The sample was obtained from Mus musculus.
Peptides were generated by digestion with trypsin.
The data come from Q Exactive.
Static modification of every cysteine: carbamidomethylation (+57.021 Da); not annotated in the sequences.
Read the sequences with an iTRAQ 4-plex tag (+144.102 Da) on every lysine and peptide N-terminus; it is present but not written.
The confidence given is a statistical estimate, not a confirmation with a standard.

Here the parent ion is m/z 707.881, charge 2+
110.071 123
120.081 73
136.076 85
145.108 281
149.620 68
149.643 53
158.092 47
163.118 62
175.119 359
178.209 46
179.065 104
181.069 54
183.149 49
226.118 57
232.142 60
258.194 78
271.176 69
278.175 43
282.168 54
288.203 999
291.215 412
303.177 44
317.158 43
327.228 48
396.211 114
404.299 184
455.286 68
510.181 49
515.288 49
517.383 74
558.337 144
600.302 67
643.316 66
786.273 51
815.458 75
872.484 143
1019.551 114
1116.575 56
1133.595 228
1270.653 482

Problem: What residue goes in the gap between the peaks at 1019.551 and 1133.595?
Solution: A residue mass of 114.043, that of asparagine (N), matches the observed gap of 114.044.

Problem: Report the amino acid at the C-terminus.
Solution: R, that is, arginine.

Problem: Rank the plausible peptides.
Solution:
#1 HNFGPITTDIR [confident]

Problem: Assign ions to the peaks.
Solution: H immonium = 110.071 | F immonium = 120.081 | cleaved tag = 145.108 | y1-NH3 = 158.092 | y1 = 175.119 | y2-NH3 = 271.176 | b1 = 282.168 | y2 = 288.203 | b2 = 396.211 | a3 = 515.288 | b4 = 600.302 | y7 = 815.458 | y8 = 872.484 | y9 = 1019.551 | y10-NH3 = 1116.575 | y10 = 1133.595

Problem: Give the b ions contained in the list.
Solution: b1, b2 and b4.

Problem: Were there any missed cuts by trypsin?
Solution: No missed cleavages.

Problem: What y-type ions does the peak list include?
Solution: y1, y2, y7, y8, y9 and y10.

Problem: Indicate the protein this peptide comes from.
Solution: Mitochondrial peptide methionine sulfoxide reductase (Msra, Q9D6Y7), residues 184 to 194.